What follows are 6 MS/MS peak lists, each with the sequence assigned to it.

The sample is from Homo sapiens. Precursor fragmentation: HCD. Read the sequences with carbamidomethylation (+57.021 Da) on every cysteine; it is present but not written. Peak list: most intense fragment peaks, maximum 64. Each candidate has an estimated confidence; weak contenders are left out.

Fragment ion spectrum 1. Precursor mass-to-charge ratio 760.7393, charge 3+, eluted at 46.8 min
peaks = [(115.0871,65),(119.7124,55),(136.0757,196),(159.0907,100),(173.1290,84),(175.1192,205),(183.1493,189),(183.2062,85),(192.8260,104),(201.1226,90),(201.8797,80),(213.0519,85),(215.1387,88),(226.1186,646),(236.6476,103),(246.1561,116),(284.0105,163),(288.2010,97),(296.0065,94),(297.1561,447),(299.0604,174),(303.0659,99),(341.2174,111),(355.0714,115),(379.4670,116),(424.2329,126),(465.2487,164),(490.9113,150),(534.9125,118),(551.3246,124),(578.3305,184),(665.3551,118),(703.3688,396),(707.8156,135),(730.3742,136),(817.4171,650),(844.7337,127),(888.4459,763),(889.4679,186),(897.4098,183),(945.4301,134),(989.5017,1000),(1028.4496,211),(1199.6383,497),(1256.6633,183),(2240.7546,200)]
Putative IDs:
1) SAPQAPALSVTGPITANSEQIAR with an M+1 precursor: very likely, 90%
Labelled peaks: y1 +R at 175.1192; y2 +A at 246.1561; y6 at 703.3688; y7 +N at 817.4171; y8 +A at 888.4459; y9 +T at 989.5017; y11 +PI at 1199.6383; y12 +G at 1256.6633; internal LS-CO at 173.1290; internal LS at 201.1226; internal IT at 215.1387; internal PQ at 226.1186; internal APQ at 297.1561; internal PQAPA at 465.2487; internal PQAPAL at 578.3305

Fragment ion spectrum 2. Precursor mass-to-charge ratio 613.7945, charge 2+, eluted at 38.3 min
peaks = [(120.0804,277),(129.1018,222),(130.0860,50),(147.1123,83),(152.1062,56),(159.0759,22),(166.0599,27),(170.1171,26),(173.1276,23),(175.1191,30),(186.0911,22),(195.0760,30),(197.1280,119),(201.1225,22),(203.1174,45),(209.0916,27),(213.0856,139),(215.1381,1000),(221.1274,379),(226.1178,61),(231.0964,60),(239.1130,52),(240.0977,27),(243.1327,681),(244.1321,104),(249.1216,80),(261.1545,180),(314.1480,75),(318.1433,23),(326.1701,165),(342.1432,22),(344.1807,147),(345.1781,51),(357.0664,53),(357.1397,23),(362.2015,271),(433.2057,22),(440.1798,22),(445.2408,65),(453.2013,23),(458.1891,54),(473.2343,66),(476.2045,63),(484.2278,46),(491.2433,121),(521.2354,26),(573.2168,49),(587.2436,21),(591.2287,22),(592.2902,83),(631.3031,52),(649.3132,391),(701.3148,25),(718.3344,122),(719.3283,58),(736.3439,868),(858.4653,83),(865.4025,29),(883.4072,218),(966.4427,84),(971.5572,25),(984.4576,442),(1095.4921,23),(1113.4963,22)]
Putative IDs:
1) LETFSGTETNK: near certain, 99%
Precursor mass error: -6.7 ppm
Labelled peaks: y1 +K at 147.1123; y2 +N at 261.1545; y3 +T at 362.2015; y5 +TE at 592.2902; y6 +G at 649.3132; y8 +FS at 883.4072; y9 +T at 984.4576; y10 +E at 1113.4963; b2 +LE at 243.1327; b3 +T at 344.1807; b4 +F at 491.2433; b7 +SGT at 736.3439; b8 +E at 865.4025; b9 +T at 966.4427; y1-H2O at 129.1018; y1-NH3 at 130.0860; y2-NH3 at 244.1321; y3-NH3 at 345.1781; y6-H2O at 631.3031; y7-NH3 at 719.3283; y8-H2O++ at 433.2057; y10-H2O at 1095.4921; b3-H2O at 326.1701; b4-H2O at 473.2343; b7-H2O at 718.3344; a2 at 215.1381; internal GT at 159.0759; internal ET-H2O at 213.0856; internal TF-CO at 221.1274; internal ET at 231.0964; internal TF at 249.1216; imm F at 120.0804

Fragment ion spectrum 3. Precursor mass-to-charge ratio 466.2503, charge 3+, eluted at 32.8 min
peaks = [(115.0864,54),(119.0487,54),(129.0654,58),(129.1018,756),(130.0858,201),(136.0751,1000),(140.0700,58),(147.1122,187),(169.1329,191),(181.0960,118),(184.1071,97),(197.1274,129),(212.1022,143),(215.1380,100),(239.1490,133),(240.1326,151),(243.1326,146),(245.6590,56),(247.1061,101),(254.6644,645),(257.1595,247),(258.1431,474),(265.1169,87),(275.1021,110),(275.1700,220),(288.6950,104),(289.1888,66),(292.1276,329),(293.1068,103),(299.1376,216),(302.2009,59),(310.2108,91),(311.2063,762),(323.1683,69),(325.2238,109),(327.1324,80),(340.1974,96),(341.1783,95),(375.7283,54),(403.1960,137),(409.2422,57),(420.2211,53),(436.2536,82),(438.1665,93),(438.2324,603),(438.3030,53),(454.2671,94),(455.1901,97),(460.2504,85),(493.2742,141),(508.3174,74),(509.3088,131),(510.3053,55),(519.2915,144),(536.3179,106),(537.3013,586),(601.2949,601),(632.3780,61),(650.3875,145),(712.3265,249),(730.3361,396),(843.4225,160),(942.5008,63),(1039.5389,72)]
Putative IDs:
1) QTKPVLEYYQK: near certain, 99%
Precursor mass error: -7.7 ppm
Labelled peaks: y1 +K at 147.1122; y2 +Q at 275.1700; y3 +Y at 438.2324; y4 +Y at 601.2949; y5 +E at 730.3361; y6 +L at 843.4225; y8 +PV at 1039.5389; y1-H2O at 129.1018; y1-NH3 at 130.0858; y2-H2O at 257.1595; y2-NH3 at 258.1431; y3-H2O at 420.2211; y5-H2O at 712.3265; b2-H2O at 212.1022; b3-H2O at 340.1974; b3-NH3 at 341.1783; b5-H2O at 536.3179; b5-NH3 at 537.3013; b6-NH3 at 650.3875; precursor-H2O+++ at 460.2504; internal PV-CO at 169.1329; internal PV at 197.1274; internal LE-CO at 215.1380; internal LE at 243.1326; internal YQ at 292.1276; internal YY-CO at 299.1376; internal PVL at 310.2108; internal KPV at 325.2238; internal YY at 327.1324; internal KPVL at 438.3030; internal YYQ at 455.1901; imm Y at 136.0751

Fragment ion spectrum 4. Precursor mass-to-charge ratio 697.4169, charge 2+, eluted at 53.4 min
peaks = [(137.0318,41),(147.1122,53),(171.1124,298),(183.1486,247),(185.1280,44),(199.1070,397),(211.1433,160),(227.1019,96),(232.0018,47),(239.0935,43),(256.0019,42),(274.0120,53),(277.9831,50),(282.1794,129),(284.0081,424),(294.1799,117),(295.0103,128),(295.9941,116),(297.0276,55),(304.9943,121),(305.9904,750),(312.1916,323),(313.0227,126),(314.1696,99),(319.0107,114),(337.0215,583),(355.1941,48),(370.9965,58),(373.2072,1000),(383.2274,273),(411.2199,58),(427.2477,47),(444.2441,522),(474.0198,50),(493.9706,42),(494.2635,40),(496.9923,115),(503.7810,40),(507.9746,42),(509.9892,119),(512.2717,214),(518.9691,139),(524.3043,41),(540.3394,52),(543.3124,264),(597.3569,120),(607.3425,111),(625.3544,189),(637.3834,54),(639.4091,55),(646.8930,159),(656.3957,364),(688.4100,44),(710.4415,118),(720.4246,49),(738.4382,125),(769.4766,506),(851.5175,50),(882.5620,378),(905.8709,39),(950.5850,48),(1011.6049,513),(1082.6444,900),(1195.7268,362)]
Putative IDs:
1) TPIAELLIVAPEK: near certain, 99%
Precursor mass error: -2.6 ppm
Labelled peaks: y1 +K at 147.1122; y3 +PE at 373.2072; y4 +A at 444.2441; y5 +V at 543.3124; y6 +I at 656.3957; y7 +L at 769.4766; y8 +L at 882.5620; y9 +E at 1011.6049; y10 +A at 1082.6444; y11 +I at 1195.7268; y12++ +P at 646.8930; b2 +TP at 199.1070; b3 +I at 312.1916; b4 +A at 383.2274; b5 +E at 512.2717; b6 +L at 625.3544; b7 +L at 738.4382; b8 +I at 851.5175; b9 +V at 950.5850; y3-H2O at 355.1941; b3-H2O at 294.1799; b5-H2O at 494.2635; b6-H2O at 607.3425; b7-H2O at 720.4246; a2 at 171.1124; a6 at 597.3569; a7 at 710.4415; precursor-H2O++ at 688.4100; internal PI-CO at 183.1486; internal IA at 185.1280; internal PI at 211.1433; internal PE at 227.1019; internal PIA at 282.1794; internal IAE at 314.1696; internal PIAE at 411.2199; internal PIAEL at 524.3043

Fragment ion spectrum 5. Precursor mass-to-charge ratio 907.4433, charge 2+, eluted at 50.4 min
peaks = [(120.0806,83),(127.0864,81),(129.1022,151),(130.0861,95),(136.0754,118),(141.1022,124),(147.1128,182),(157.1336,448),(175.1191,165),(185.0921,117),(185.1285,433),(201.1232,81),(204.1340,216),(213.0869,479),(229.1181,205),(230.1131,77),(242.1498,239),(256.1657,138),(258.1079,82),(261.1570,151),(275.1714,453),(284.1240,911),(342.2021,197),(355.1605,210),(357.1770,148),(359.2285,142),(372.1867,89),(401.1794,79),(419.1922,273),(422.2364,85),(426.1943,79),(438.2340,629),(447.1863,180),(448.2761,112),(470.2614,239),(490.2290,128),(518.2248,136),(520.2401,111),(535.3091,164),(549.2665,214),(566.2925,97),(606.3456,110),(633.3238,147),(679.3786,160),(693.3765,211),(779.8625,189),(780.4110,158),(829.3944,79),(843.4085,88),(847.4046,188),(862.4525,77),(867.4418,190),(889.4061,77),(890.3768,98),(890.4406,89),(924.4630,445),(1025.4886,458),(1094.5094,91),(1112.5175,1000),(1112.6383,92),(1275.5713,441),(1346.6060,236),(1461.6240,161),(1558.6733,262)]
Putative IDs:
1) ALAPDAYSTGSSSASSTLK: near certain, 99%
Precursor mass error: -1.2 ppm
Labelled peaks: y1 +K at 147.1128; y4 +STL at 448.2761; y5 +S at 535.3091; y6 +A at 606.3456; y7 +S at 693.3765; y8 +S at 780.4110; y9 +S at 867.4418; y10 +G at 924.4630; y16++ at 779.8625; b2 +AL at 185.1285; b3 +A at 256.1657; y1-H2O at 129.1022; y1-NH3 at 130.0861; a2 at 157.1336; internal APD at 284.1240; internal APDA at 355.1605; internal PDAY at 447.1863; imm Y at 136.0754

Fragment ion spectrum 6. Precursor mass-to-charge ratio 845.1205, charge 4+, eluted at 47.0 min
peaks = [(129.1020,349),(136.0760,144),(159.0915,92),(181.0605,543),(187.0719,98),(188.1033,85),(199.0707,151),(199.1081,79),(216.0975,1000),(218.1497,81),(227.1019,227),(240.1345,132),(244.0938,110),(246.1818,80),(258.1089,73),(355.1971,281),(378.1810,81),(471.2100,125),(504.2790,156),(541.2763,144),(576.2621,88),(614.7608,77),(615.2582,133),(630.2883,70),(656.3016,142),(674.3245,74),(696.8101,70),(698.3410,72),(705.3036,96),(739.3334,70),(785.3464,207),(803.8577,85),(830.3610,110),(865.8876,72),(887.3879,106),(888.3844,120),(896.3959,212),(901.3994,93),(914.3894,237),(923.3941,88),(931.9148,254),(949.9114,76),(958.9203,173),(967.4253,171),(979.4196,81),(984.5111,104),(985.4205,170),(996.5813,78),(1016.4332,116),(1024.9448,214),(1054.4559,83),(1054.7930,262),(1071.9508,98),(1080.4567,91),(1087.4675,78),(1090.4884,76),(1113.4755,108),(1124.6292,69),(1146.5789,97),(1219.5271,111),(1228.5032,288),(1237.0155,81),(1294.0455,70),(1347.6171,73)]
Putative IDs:
1) SQPEKWDEEAQDAAGEEEKEQEKEKDAEN with an M+1 precursor: very likely, 90%
Labelled peaks: y5 at 576.2621; y6 +E at 705.3036; y9 +QEK at 1090.4884; y10 +E at 1219.5271; y11++ +K at 674.3245; y15++ at 896.3959; y16++ +A at 931.9148; y17++ +A at 967.4253; y18++ +D at 1024.9448; y27+++ at 1054.4559; b2 +SQ at 216.0975; y2-H2O at 244.0938; y15-H2O++ at 887.3879; y16-NH3++ at 923.3941; y17-NH3++ at 958.9203; y18-NH3++ at 1016.4332; y19-NH3++ at 1080.4567; b2-NH3 at 199.0707; b6-NH3 at 739.3334; a2 at 188.1033; internal DAA at 258.1089; internal PEK at 355.1971; internal PEKW at 541.2763; internal PEKWD at 656.3016; internal PEKWDE at 785.3464; imm W at 159.0915; y27+++ isotope at 1054.7930